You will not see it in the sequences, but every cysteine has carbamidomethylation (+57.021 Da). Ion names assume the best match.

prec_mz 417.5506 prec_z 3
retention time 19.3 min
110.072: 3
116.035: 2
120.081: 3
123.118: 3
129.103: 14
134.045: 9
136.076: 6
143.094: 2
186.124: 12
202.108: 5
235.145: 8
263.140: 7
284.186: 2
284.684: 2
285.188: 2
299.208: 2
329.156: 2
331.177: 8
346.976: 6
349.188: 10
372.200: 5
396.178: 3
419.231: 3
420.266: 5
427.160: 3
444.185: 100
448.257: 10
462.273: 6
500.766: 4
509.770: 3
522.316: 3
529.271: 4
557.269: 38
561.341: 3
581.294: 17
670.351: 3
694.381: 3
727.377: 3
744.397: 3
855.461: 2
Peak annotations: y1 = 134.045, y3 = 396.178, y5 = 581.294, y6 = 694.381, b3 = 329.156, b4 = 444.185, b5 = 557.269, b6 = 670.351, b7 = 727.377, b8 = 855.461, b9^2 = 509.770, y1-18 = 116.035, b4-17 = 427.160, b8-18^2 = 419.231, b9-18^2 = 500.766, a5 = 529.271, internal GK = 186.124, internal YV-28 = 235.145, internal YV = 263.140, internal LGK = 299.208, internal GKY = 349.188, internal GKYV = 448.257, internal LGKY = 462.273, imm. Y = 136.076
Best hit: RDGDILGKYVD, probability 0.99
Mods: none | Formula: C54H87N15O19 | Theoretical neutral mass: 1249.6303 Da | Error: -0.2 ppm | Cleavages seen: 8 of 10 | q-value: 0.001 | Order taken from the database: R1-G3

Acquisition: Organism(s): Homo sapiens. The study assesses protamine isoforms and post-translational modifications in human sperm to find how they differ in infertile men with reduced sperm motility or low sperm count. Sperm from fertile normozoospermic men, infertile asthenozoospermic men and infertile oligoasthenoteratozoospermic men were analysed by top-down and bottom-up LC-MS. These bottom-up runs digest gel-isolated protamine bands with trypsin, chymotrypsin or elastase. Enzyme used for proteolysis: chymotrypsin. MS used: Orbitrap Fusion Lumos.